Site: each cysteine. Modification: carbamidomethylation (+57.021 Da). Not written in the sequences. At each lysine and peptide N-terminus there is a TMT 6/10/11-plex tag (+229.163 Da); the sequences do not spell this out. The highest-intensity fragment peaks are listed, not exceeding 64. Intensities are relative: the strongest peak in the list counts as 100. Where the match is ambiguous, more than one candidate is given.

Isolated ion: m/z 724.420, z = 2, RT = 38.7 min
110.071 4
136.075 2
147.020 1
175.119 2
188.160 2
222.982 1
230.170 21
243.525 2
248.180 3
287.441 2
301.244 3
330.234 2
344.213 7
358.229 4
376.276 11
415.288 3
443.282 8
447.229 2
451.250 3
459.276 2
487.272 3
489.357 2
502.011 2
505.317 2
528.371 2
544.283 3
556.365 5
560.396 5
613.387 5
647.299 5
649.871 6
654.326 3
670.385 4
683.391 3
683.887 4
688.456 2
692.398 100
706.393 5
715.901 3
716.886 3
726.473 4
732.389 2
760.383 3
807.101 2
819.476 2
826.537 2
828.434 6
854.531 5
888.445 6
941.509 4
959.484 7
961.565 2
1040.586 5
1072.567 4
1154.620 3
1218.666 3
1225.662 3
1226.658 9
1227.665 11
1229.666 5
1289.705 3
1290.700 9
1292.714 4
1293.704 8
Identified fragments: cleaved tag at 230.170; a1 at 330.234; b1 at 358.229; y1 at 376.276; a2 at 459.276; b2 at 487.272; y2 at 489.357; y3 at 560.396; b3 at 647.299; y4 at 688.456; precursor-NH3 2+ at 715.901; a4 at 732.389; b4 at 760.383; b5 at 888.445; b6 at 959.484; y6 at 961.565; b7 at 1072.567
Leading candidate: QECIQAIK
Certainty: 0.99
Modified residues: only the fixed ones
Matched intensity: 23%
Backbone bonds with an ion: 7 of 7
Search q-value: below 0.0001
Species: Felis catus
Residues the ladder does not order: none

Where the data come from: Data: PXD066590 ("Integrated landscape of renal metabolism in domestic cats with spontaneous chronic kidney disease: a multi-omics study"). Source species: Felis catus. The sample: material: kidney medulla. Digest: trypsin. Note that the instrument was Orbitrap Fusion Lumos.